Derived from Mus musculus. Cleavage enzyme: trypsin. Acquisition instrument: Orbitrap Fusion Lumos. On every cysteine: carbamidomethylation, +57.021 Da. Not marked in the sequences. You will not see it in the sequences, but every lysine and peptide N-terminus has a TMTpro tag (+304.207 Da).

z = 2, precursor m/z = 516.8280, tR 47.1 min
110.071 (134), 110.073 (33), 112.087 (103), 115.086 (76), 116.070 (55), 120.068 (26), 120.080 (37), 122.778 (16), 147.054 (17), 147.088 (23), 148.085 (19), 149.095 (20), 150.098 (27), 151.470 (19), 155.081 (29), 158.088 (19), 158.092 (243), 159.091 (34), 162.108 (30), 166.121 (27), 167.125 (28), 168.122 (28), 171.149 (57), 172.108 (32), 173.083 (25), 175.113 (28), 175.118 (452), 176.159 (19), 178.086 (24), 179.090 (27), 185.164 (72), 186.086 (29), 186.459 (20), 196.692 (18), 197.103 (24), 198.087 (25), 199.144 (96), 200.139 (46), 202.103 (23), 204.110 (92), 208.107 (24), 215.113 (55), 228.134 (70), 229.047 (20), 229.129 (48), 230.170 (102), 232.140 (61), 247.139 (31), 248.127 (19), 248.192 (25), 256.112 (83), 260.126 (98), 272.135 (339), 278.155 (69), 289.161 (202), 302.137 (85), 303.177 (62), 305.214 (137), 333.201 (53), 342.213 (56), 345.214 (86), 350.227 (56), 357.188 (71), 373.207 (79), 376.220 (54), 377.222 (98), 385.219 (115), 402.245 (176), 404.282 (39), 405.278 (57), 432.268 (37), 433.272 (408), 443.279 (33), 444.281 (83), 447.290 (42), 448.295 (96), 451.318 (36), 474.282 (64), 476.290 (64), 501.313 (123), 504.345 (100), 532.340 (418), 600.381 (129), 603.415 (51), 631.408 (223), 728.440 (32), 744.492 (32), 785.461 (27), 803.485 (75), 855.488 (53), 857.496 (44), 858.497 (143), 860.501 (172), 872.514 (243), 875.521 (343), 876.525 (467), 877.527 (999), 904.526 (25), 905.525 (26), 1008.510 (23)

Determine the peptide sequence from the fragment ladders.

With a charge of 2+, the precursor at m/z 516.8280 amounts to 1031.641 Da as a neutral molecule.

Stepping through the y ions from the C-terminus, beginning from water plus a proton (19.018):
y1 175.118: +156.100 = R
y2 232.140: +57.022 = G
y3 289.161: +57.021 = G
y4 402.245: +113.084 = L/I
y5 501.313: +99.068 = V
y6 600.381: +99.068 = V
From the end of the y ladder to the whole peptide (MH+): 432.27 = Q with the terminal +304.21

The b ladder begins at 1.007 (a proton) and is read from the N-terminus:
b1 433.272: +432.265 = Q with the terminal +304.21
b2 532.340: +99.068 = V
b3 631.408: +99.068 = V
b4 744.492: +113.084 = L/I
Subtracting water and the last b ion from MH+: 270.15 = a mass that would fit N + R

The peptide that matches is QVVIGGR, with a calculated mass of 1031.641 Da. The mass differences alone cannot distinguish L from I.

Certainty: 0.99
Marked peaks: y1 = 175.118, b2 = 532.340, b1 = 433.272, y3-NH3 = 272.135, y1-NH3 = 158.092, b3 = 631.408, y3 = 289.161, y4 = 402.245, tag ion = 305.214, y6 = 600.381, y5 = 501.313, y4-NH3 = 385.219, Imm-R-NH3 = 112.087, a2 = 504.345, internal IGG = 228.134, y2 = 232.140, a1 = 405.278, y2-NH3 = 215.113, a3 = 603.415, b4 = 744.492